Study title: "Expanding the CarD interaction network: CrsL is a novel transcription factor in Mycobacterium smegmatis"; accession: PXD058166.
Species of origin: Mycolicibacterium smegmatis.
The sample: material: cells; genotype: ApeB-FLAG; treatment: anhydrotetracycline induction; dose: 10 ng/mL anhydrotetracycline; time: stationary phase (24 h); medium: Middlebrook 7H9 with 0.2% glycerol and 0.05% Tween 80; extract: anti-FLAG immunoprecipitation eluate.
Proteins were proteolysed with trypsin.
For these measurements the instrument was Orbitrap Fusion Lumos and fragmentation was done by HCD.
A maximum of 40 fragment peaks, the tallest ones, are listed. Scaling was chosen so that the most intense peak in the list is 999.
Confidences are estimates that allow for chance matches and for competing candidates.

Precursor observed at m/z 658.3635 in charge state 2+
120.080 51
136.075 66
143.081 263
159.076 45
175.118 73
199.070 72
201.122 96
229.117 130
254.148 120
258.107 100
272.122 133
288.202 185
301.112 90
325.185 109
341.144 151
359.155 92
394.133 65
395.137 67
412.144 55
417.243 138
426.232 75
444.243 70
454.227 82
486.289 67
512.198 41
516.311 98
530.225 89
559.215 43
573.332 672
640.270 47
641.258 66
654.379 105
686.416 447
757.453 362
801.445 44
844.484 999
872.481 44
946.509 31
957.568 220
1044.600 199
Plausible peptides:
- AAESLSALGVELR (99%)
Modifications: none
Error: -1.4 ppm
Explained intensity: 74%
Bond coverage: 11 of 12
Precursor neutral mass: 1314.712 Da
Peaks accounted for:
* 143.08 = b2
* 159.08 = int(SA)
* 175.12 = y1
* 201.12 = int(SL)
* 229.12 = int(VE)
* 272.12 = b3
* 288.20 = y2
* 341.14 = b4-H2O
* 359.16 = b4
* 417.24 = y3
* 454.23 = b5-H2O
* 516.31 = y4
* 573.33 = y5
* 686.42 = y6
* 757.45 = y7
* 844.48 = y8
* 957.57 = y9
* 1044.60 = y10